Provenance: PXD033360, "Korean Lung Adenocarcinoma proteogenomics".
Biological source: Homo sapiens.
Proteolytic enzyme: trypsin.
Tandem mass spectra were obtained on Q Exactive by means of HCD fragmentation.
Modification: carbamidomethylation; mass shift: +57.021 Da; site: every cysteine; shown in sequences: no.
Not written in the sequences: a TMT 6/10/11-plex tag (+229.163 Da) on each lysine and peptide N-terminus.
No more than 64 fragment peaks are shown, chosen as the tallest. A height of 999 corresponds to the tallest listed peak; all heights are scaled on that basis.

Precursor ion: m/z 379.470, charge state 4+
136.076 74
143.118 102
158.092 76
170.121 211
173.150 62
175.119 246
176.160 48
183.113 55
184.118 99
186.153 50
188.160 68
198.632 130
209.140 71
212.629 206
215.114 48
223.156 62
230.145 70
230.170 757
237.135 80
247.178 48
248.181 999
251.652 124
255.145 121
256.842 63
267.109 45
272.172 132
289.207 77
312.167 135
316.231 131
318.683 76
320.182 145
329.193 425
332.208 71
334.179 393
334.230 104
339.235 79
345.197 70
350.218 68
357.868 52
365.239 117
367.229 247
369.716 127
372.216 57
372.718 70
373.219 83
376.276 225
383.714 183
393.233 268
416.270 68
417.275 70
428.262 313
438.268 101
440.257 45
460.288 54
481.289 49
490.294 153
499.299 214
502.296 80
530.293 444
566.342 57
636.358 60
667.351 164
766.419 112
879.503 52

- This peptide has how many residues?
  11 residues.

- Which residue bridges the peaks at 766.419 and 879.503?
  With a residue mass of 113.084, leucine or isoleucine (L/I) matches the gap of 113.084.

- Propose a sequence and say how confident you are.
  YHHVIHAVGPR (0.99)

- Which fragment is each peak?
  immonium Y	136.076
y1-NH3	158.092
y1	175.119
int HV-CO	209.140
intact tag	230.170
int HV	237.135
y2-NH3	255.145
y2	272.172
y3-NH3	312.167
y6 2+	318.683
y3	329.193
b3 2+	334.179
int HVI	350.218
a1	365.239
b4 2+	383.714
b1	393.233
y4	428.262
b5 2+	440.257
y5	499.299
a2	502.296
b2	530.293
y6	636.358
b3	667.351
b4	766.419
b5	879.503

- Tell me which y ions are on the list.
  y1, y2, y3, y4, y5 and y6.

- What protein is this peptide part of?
  Protein mono-ADP-ribosyltransferase PARP14 (PARP14, Q460N5), residues 874 to 884.

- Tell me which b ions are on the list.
  b1, b2, b3, b4 and b5.

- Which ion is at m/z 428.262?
  The peak at m/z 428.262 is the ion y4, which here means the last 4 residues (VGPR), charge 1+.